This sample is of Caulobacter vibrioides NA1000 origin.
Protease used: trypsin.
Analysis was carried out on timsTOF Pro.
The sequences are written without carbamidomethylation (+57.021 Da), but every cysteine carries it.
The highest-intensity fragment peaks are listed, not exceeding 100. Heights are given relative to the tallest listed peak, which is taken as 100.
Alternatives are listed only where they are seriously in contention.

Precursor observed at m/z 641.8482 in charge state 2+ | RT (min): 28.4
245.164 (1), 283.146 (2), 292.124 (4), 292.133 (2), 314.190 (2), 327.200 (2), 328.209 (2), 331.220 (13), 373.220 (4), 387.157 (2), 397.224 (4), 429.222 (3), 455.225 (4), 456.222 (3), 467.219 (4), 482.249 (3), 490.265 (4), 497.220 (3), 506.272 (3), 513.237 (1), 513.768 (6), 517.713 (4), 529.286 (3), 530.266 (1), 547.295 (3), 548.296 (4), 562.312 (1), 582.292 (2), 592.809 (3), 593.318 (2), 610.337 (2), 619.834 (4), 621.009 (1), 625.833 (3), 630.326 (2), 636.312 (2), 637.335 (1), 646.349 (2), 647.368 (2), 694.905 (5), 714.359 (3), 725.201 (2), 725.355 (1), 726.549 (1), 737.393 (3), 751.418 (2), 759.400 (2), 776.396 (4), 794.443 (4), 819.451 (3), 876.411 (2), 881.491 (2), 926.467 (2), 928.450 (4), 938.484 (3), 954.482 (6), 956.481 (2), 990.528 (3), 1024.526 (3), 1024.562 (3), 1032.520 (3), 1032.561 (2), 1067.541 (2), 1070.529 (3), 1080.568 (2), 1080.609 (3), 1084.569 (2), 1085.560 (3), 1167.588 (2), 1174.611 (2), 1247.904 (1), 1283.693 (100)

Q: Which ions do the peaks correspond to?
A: 314.190 y2-NH3, 327.200 b4, 331.220 y2, 397.224 y6^2, 429.222 y3-NH3, 490.265 b5, 529.286 y4-H2O, 530.266 y4-NH3, 547.295 y4, 637.335 b6, 776.396 y6-NH3, 819.451 b8-H2O, 938.484 y7-H2O, 956.481 y7, 1067.541 y9-NH3, 1084.569 y9

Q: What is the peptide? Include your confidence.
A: VVGAYFVTDRR
P(correct): 0.99